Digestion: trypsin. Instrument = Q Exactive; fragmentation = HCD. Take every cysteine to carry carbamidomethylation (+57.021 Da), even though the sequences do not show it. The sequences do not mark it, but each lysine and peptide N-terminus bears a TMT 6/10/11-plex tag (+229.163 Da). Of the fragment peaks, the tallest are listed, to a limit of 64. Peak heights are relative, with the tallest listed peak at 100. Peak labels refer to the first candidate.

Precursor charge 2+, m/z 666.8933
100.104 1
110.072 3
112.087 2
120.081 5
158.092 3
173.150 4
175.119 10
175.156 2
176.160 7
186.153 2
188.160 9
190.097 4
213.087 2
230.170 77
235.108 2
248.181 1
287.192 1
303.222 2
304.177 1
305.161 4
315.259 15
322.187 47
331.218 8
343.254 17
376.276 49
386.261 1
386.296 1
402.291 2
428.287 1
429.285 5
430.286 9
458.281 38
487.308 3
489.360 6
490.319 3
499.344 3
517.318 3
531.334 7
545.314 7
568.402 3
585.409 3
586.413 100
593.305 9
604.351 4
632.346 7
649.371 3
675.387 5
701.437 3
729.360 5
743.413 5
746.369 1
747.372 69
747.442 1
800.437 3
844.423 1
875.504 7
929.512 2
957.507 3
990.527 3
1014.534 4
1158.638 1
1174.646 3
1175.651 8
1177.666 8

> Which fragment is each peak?
y1 +K (376.276) | y2 +L (489.360) | y3 +P (586.413) | y4 +D (701.437) | y6 +SS (875.504) | y7 +D (990.527) | b1 +L (343.254) | b2 +D (458.281) | b3 +S (545.314) | b4 +S (632.346) | b5 +D (747.372) | b6 +P (844.423) | b7 +L (957.507) | y3-18 (568.402) | b5-18 (729.360) | a1 (315.259) | a2 (430.286) | a3 (517.318) | a4 (604.351) | a7 (929.512) | internal DP (213.087) | whole tag (230.170)

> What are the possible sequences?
{"LDSSDPLK": "99%"}

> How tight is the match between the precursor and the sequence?
Referenced to the computed m/z of 666.8924, the error is +1.4 ppm.

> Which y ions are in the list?
y1, y2, y3, y4, y6 and y7.

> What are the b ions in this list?
b1, b2, b3, b4, b5, b6 and b7.

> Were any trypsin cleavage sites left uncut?
Missed sites: 0.